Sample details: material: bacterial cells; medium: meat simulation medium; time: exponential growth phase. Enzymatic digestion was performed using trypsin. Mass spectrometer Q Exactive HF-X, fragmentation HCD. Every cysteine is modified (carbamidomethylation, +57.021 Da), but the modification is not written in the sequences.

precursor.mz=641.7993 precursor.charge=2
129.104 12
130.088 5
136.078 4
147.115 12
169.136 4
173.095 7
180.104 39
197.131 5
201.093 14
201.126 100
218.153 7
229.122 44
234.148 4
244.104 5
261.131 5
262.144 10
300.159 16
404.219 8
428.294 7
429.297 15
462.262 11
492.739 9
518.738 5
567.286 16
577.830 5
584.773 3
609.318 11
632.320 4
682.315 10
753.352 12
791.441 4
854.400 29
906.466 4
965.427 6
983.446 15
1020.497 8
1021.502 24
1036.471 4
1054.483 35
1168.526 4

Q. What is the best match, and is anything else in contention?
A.
#1 DIAETADYGEAK - strong, 90%

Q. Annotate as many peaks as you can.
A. 129.10 [y1-H2O], 130.09 [y1-NH3], 136.08 [imm(Y)], 147.12 [y1], 173.10 [int. TA], 201.13 [a2], 218.15 [y2], 229.12 [b2], 300.16 [b3], 404.22 [y4], 518.74 [y10-H2O(2+)], 567.29 [y5], 682.32 [y6], 753.35 [y7], 854.40 [y8], 965.43 [y9-H2O], 983.45 [y9], 1036.47 [y10-H2O], 1054.48 [y10]

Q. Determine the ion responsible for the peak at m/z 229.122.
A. m/z 229.122: b2, the first 2 residues (DI), charge 1+.